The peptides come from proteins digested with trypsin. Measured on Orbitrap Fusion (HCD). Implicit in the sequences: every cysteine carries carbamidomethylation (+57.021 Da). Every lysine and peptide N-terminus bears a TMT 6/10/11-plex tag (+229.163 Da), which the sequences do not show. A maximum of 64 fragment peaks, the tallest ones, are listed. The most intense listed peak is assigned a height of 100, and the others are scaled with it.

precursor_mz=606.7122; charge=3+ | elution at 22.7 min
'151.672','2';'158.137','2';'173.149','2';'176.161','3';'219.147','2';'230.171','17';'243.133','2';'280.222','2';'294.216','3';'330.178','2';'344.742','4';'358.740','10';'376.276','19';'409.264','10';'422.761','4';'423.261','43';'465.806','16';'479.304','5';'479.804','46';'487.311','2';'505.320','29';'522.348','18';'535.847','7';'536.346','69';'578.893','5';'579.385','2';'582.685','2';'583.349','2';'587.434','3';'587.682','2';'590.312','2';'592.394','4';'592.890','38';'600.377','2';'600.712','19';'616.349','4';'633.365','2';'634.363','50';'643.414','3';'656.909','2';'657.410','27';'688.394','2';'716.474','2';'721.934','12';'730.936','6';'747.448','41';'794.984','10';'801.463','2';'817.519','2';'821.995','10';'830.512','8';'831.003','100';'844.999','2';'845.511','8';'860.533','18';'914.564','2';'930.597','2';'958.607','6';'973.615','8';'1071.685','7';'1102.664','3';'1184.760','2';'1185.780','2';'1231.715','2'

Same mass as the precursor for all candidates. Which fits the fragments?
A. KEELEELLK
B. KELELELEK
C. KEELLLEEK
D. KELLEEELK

Option C, KEELLLEEK. Count the b and y ions that match: 16 for A, 17 for B, 23 for C and 12 for D.

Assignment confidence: firm, 99%
Peak identities:
230.171: tag ion
243.133: int EL
294.216: b1 2+
358.740: b2 2+
376.276: y1
423.261: b3 2+
479.804: b4 2+
487.311: y6 2+
505.320: y2
536.346: b5 2+
587.434: b1
592.890: b6 2+
600.712: p-H2O 3+
616.349: y8 2+
634.363: y3
657.410: b7 2+
716.474: b2
721.934: b8 2+
747.448: y4
817.519: a3
845.511: b3
860.533: y5
958.607: b4
973.615: y6
1071.685: b5
1102.664: y7
1184.760: b6